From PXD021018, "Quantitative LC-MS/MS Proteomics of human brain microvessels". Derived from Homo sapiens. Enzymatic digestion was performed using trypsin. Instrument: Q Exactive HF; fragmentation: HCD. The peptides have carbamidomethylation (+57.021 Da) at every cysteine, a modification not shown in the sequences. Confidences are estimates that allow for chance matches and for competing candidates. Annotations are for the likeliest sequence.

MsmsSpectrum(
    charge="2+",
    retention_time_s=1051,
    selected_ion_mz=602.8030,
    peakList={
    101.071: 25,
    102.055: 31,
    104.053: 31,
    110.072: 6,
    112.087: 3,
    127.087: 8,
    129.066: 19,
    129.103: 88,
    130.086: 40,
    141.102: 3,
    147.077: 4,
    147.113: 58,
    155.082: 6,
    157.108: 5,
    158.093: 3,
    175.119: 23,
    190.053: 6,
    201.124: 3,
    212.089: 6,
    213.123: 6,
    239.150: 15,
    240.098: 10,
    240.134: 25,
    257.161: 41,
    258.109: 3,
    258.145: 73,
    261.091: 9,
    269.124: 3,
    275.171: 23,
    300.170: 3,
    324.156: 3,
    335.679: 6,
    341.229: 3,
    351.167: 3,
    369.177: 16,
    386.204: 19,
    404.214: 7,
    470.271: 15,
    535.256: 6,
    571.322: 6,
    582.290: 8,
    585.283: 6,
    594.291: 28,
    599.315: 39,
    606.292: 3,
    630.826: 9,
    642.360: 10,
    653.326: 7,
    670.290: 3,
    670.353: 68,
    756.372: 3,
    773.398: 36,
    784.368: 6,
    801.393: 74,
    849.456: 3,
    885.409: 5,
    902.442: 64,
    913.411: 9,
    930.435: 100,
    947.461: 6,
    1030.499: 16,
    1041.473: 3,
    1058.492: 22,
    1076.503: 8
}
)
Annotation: 147.113 (y1 +K) | 275.171 (y2 +Q) | 404.214 (y3 +E) | 535.256 (y4 +M) | 606.292 (y5 +A) | 341.229 (b3 +RAL) | 470.271 (b4 +E) | 599.315 (b5 +E) | 670.353 (b6 +A) | 335.679 (b6++) | 801.393 (b7 +M) | 930.435 (b8 +E) | 1058.492 (b9 +Q) | 129.103 (y1-H2O) | 130.086 (y1-NH3) | 257.161 (y2-H2O) | 258.145 (y2-NH3) | 386.204 (y3-H2O) | 582.290 (b5-NH3) | 653.326 (b6-NH3) | 784.368 (b7-NH3) | 913.411 (b8-NH3) | 1041.473 (b9-NH3) | 571.322 (a5) | 642.360 (a6) | 773.398 (a7) | 902.442 (a8) | 1030.499 (a9) | 594.291 (p-NH3++) | 240.098 (int EQ-H2O) | 258.109 (int EQ) | 261.091 (int ME) | 101.071 (Imm-Q) | 102.055 (Imm-E) | 104.053 (Imm-M) | 112.087 (Imm-R-NH3)
Top hit: RALEEAMEQK
Reliability: 0.99
Mods: none; Elemental formula: C49H85N15O18S; Mass error: -0.3 ppm; Precursor neutral mass: 1203.591 Da; Peptide ends: one end was not made by the enzyme; Residues the ladder does not order: R1-L3